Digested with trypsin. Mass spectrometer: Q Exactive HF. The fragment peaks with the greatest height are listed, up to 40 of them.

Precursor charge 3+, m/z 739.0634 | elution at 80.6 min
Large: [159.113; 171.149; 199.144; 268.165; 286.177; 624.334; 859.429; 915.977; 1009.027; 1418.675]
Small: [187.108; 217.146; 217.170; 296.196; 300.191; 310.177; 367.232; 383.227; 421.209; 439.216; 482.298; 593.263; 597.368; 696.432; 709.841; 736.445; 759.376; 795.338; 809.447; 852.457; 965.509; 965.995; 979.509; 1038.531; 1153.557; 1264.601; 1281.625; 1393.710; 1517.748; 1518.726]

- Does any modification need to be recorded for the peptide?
  Yes, the peptide is modified: deamidation on N14.

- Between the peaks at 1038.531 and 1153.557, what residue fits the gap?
  The residue matching the gap of 115.026 is aspartate (D), residue mass 115.027.

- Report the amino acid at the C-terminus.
  K, lysine.

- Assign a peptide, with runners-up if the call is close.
  VVSVLTVVHQDWLN[Deamidated]GKEYK 98%

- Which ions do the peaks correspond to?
  159.11 [internal-VS-CO], 171.15 [a2], 187.11 [internal-VS], 199.14 [b2], 268.17 [b3-H2O], 286.18 [b3], 300.19 [internal-SVL], 310.18 [y2], 367.23 [b4-H2O], 421.21 [y3-H2O], 439.22 [y3], 624.33 [y5], 709.84 [y11++], 759.38 [y12++], 852.46 [y7], 859.43 [y14++], 915.98 [y15++], 965.51 [y16++], 1009.03 [y17++], 1038.53 [y8], 1153.56 [y9], 1264.60 [y10-NH3], 1281.63 [y10], 1418.68 [y11], 1517.75 [y12]

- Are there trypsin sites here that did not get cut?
  Yes, 1; the enzyme did not cut after K16.